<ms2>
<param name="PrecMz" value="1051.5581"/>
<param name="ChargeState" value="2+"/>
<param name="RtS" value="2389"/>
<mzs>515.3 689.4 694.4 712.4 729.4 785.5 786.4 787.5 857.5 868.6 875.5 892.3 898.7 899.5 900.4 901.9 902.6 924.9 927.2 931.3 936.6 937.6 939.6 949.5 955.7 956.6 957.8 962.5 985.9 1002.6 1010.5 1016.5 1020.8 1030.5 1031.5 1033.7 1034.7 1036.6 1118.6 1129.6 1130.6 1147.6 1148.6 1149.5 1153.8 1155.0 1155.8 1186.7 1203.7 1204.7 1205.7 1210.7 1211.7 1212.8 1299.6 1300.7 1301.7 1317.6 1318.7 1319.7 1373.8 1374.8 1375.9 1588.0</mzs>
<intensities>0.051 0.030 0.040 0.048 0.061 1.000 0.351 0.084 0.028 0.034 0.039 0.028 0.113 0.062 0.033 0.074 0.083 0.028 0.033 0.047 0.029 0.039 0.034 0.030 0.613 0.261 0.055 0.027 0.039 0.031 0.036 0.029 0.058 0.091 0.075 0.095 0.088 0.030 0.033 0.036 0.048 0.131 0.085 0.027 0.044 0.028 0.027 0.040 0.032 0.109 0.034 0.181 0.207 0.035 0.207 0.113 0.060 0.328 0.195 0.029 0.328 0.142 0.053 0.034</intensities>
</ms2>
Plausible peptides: {"ANDVDTIYGVVGIPITDLAR": 0.90}
Mods: none; Elemental formula: C93H152N24O31; Calculated monoisotopic mass: 2101.1055 Da; Precursor error: -1.8 ppm; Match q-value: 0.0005; Precursor neutral mass: 2101.102 Da; Residues the ladder does not order: A1-D5, T6-I7, P14-R20
What each peak is: 515.3 is b5; 712.4 is b7-NH3; 729.4 is b7; 785.5 is y7; 786.4 is y7 isotope; 875.5 is b8-NH3; 892.3 is b8; 898.7 is y8; 899.5 is y8 isotope; 937.6 is y9-H2O; 949.5 is b9; 955.7 is y9; 956.6 is y9 isotope; 1030.5 is b10-H2O; 1036.6 is y10-H2O; 1129.6 is b11-H2O; 1130.6 is b11-NH3; 1147.6 is b11; 1148.6 is b11 isotope; 1153.8 is y11; 1155.0 is y11 isotope; 1186.7 is b12-H2O; 1204.7 is b12; 1205.7 is b12 isotope; 1210.7 is y12; 1299.6 is b13-H2O; 1317.6 is b13; 1318.7 is b13 isotope; 1373.8 is y13; 1374.8 is y13 isotope; 1588.0 is y15

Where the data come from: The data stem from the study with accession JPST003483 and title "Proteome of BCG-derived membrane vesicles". organism=Mycobacterium tuberculosis variant bovis BCG. The sample: strain: BCG; material: membrane vesicles; extract: SDS-PAGE in-gel tryptic digest. Digestion: trypsin. Run on LTQ Orbitrap Velos Pro. Low-resolution MS/MS; allow 0.5 m/z on fragment masses.